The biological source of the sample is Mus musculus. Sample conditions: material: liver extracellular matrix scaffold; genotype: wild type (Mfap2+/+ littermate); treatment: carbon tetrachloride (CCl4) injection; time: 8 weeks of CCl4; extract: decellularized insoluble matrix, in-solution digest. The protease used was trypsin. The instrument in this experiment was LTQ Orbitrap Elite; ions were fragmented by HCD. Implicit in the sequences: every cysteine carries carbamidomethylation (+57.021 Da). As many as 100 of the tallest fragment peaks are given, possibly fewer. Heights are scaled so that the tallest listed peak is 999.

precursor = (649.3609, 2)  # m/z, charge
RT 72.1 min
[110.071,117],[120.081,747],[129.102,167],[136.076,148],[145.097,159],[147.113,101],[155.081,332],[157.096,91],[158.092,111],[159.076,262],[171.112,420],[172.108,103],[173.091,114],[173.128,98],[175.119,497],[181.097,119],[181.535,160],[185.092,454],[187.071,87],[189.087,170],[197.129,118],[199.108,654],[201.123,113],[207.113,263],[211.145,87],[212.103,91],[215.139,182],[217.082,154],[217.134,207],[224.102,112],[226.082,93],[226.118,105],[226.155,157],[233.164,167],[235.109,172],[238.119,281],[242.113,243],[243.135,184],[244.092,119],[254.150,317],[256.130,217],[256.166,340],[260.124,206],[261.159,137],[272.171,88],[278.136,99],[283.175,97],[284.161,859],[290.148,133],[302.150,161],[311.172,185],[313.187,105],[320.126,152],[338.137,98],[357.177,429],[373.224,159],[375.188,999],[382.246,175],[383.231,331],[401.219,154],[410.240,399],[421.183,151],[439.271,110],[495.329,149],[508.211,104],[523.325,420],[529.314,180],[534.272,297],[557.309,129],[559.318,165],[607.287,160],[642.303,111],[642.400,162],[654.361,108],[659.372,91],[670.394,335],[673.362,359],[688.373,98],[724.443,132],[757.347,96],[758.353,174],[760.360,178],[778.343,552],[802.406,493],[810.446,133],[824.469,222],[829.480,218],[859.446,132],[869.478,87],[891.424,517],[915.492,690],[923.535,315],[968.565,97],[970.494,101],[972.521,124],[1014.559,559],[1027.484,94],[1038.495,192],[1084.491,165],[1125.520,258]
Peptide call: FPGVGVLPGVPTGT (prob. 99%)
PTMs: none; Monoisotopic mass: 1296.7078 Da; Precursor mass error: -0.4 ppm; Explained intensity: 21%; Bonds covered: 7 of 13; Termini: one end was not made by the enzyme
Peak identities:
278.136: y3 +TGT
375.188: y4 +P
302.150: b3 +FPG
401.219: b4 +V
557.309: b6 +GV
670.394: b7 +L
824.469: b9 +PG
923.535: b10 +V
159.076: y2-H2O
260.124: y3-H2O
357.177: y4-H2O
217.134: a2
373.224: a4
529.314: a6
642.400: a7
120.081: immonium F